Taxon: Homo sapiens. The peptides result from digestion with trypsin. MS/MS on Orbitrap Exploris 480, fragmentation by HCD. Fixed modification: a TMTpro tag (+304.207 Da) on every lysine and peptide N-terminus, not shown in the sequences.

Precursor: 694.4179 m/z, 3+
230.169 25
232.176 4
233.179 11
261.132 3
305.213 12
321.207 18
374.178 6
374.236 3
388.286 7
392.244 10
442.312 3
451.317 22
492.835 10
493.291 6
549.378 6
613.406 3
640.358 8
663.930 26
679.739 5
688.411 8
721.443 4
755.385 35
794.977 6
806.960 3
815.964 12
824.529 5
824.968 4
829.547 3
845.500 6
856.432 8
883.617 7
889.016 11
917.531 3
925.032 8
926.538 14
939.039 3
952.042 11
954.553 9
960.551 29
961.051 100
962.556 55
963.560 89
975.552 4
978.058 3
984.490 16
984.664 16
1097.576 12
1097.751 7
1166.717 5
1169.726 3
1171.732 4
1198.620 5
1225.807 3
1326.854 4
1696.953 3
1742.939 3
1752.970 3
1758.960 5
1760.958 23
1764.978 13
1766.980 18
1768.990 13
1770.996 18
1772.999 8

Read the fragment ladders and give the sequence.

Precursor m/z 694.4179, charge 3+, neutral mass 2080.232 Da.

For the y series, read from the C-terminus and start from water plus a proton (19.018):
y1 451.317: +432.299 = K(+304.21)
y2 883.617: +432.300 = K(+304.21)
y3 984.664: +101.047 = T
y4 1097.751: +113.087 = L/I
y5 1225.807: +128.056 = Q
y6 1326.854: +101.047 = T
Gap from the last y ion to MH+: 754.39 = a gap that this step does not resolve

With a proton (1.007) as the starting point, the b ladder from the N-terminus reads:
b1 392.244: +391.237 = S with the terminal +304.21
b2 493.291: +101.047 = T
b3 640.358: +147.067 = F
b4 755.385: +115.027 = D
b5 856.432: +101.047 = T
b6 984.490: +128.058 = Q
b7 1097.576: +113.086 = L/I
b8 1198.620: +101.044 = T
What remains between the final b ion and the whole peptide (MH+, less water)? 864.61 = tentatively K(+304.21) + K(+304.21)

Result: STFDTQITKK, 2080.235 Da (calculated). Caveat: nothing in these steps tells L from I.

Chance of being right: 0.99
Ions assigned:
mz,ion
451.317,y1+
883.617,y2+
442.312,y2++
984.664,y3+
492.835,y3++
1097.751,y4+
549.378,y4++
1225.807,y5+
613.406,y5++
1326.854,y6+
663.930,y6++
721.443,y7++
794.977,y8++
845.500,y9++
392.244,b1+
493.291,b2+
640.358,b3+
755.385,b4+
856.432,b5+
984.490,b6+
1097.576,b7+
1198.620,b8+
815.964,b9++
806.960,b9-H2O++
688.411,prec-H2O+++
305.213,whole tag